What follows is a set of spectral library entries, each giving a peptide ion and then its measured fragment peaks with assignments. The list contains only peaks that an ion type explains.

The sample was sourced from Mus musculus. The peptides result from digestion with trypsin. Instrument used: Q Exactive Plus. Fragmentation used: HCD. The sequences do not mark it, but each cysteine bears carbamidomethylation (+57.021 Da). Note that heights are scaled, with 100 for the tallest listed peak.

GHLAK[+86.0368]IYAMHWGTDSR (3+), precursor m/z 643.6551
110.072 49 Imm-H
136.076 11 Imm-Y
158.093 3 y1-NH3+
159.092 6 Imm-W
167.093 30 a2+
175.120 7 y1+
195.088 100 b2+
223.157 3 internal HL-CO
245.125 5 y2-NH3+
251.151 2 internal HL
258.182 4 internal AK[+86.0368]-CO
262.152 72 y2+
269.108 5 internal MH
286.177 15 internal AK[+86.0368]
290.163 6 b3-H2O+
296.154 3 internal HW-CO
300.230 7 internal K[+86.0368]I-CO
308.173 28 b3+
324.147 5 internal HW
328.226 3 internal K[+86.0368]I
348.193 3 internal IYA
377.179 3 y3+
379.210 8 b4+
399.261 23 internal LAK[+86.0368]
429.698 8 y7++
491.291 3 internal K[+86.0368]IY
530.737 2 y9++
535.249 31 y5+
565.346 3 a5+
593.343 13 b5+
612.267 6 y10++
668.811 4 y11++
704.302 3 y6-NH3+
706.429 10 b6+
721.329 44 y6+
775.880 3 y12++
776.382 4 y12++ isotope
811.396 4 y13++
811.900 5 y13++ isotope
858.389 23 y7+
867.939 3 y14++
940.529 8 b8+
989.427 16 y8+
1060.466 16 y9+
1071.568 5 b9+
1223.528 23 y10+
1336.619 12 y11+
Certainty: 90%

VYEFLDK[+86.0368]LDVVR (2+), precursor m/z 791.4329
102.055 3 Imm-E
120.081 13 Imm-F
136.076 79 Imm-Y
175.119 30 y1+
235.145 100 a2+
249.124 16 internal EF-CO
259.108 4 internal EF-H2O
263.139 51 b2+
265.119 11 internal YE-CO
274.188 10 y2+
277.120 7 internal EF
293.114 24 internal YE
330.168 7 internal DK[+86.0368]
373.257 30 y3+
392.183 19 b3+
440.185 10 internal YEF
443.252 8 internal LDK[+86.0368]
471.260 4 y4-NH3+
488.287 23 y4+
601.370 22 y5+
797.494 4 y6-H2O+
798.479 4 y6-NH3+
815.504 50 y6+
912.510 4 y7-H2O+
930.528 66 y7+
1043.613 59 y8+
1190.681 55 y9+
1301.713 10 y10-H2O+
1319.726 44 y10+
Certainty: 90%

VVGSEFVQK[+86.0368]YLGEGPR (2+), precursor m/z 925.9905
120.081 11 Imm-F
127.050 5 internal GS-H2O
136.076 16 Imm-Y
145.061 8 internal GS
171.150 65 a2+
175.119 14 y1+
199.145 33 b2+
217.082 8 internal SE
219.150 8 internal FV-CO
228.135 5 internal VQ
247.145 8 internal FV
255.146 6 y2-NH3+
256.094 19 internal GSE-H2O
256.166 14 b3+
272.173 9 y2+
274.104 14 internal GSE
277.118 10 internal EF
312.167 11 y3-NH3+
325.188 6 b4-H2O+
329.194 60 y3+
343.198 13 b4+
364.151 8 internal SEF
373.174 9 internal VGSE
421.172 13 internal GSEF
442.266 5 internal VQK[+86.0368]
454.231 9 b5-H2O+
458.239 8 y4+
472.239 5 b5+
515.258 49 y5+
591.316 7 a6+
601.298 9 b6-H2O+
619.313 12 b6+
628.345 35 y6+
791.408 72 y7+
1005.540 64 y8+
1115.585 14 y9-H2O+
1116.577 25 y9-NH3+
1133.599 100 y9+
1232.669 56 y10+
1379.738 40 y11+
Certainty: 90%